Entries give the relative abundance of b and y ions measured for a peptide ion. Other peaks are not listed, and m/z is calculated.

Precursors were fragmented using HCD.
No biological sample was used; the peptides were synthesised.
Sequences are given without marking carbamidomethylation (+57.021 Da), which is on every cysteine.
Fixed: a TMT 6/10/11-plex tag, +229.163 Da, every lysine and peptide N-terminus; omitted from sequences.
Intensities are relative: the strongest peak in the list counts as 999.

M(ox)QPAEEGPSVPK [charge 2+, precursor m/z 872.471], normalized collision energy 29
376.276 (31) [y1] 377.206 (94) [b1]
473.328 (999) [y2] 505.264 (156) [b2]
572.397 (62) [y3] 673.354 (31) [b4]
756.482 (94) [y5] 802.397 (62) [b5]
813.503 (187) [y6] 931.439 (94) [b6]
942.546 (94) [y7] 988.461 (62) [b7]
1071.588 (31) [y8] 1172.546 (62) [b9]
1239.678 (250) [y10] 1271.614 (187) [b10]
1367.737 (31) [y11]

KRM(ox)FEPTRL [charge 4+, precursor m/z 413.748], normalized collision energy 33
132.102 (50) [y1] 243.655 (140) [y4++]
248.515 (190) [b2+++] 288.203 (40) [y2]
294.218 (60) [b1++] 297.526 (30) [b3+++]
346.549 (10) [b4+++] 372.268 (40) [b2++]
381.711 (80) [y6++] 389.251 (150) [y3]
389.563 (170) [b5+++] 421.914 (20) [b6+++]
455.597 (40) [b7+++] 486.303 (999) [y4]
615.346 (40) [y5] 762.414 (60) [y6]

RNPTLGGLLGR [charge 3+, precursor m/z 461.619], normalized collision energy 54
175.119 (999) [y1] 193.639 (723) [b1++]
232.140 (310) [y2] 250.661 (241) [b2++]
299.187 (52) [b3++] 345.224 (293) [y3]
349.711 (190) [b4++] 386.271 (293) [b1]
406.253 (103) [b5++] 434.764 (190) [b6++]
458.309 (86) [y4] 463.274 (103) [b7++]
500.314 (86) [b2] 515.330 (138) [y5]
572.352 (431) [y6] 685.436 (155) [y7]
786.483 (69) [y8] 868.520 (52) [b6]
925.542 (69) [b7]

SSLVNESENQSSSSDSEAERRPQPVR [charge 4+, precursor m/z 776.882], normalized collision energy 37
175.119 (200) [y1] 303.523 (80) [y7+++]
317.202 (50) [b1] 370.216 (60) [y9+++]
371.240 (40) [y3] 376.730 (30) [y6++]
404.234 (180) [b2] 442.241 (380) [y11+++]
454.780 (140) [y7++] 499.299 (50) [y4]
509.594 (20) [y13+++] 517.318 (899) [b3]
538.605 (30) [y14+++] 554.820 (90) [y9++]
596.352 (170) [y5] 596.626 (30) [y16+++]
616.387 (999) [b4] 639.312 (70) [y17+++]
662.858 (410) [y11++] 677.326 (120) [y18+++]
720.341 (90) [y19+++] 730.430 (619) [b5]
749.351 (80) [y20+++] 752.453 (40) [y6]
763.887 (90) [y13++] 792.365 (50) [y21+++]
807.403 (200) [y14++] 830.380 (60) [y22+++]
850.919 (320) [y15++] 859.472 (390) [b6]
863.403 (30) [y23+++] 894.435 (519) [y16++]
908.554 (30) [y7] 946.504 (200) [b7]
958.464 (170) [y17++] 977.469 (70) [b25+++]
1015.486 (220) [y18++] 1075.547 (200) [b8]
1080.007 (80) [y19++] 1123.523 (100) [y20++]
1189.590 (100) [b9]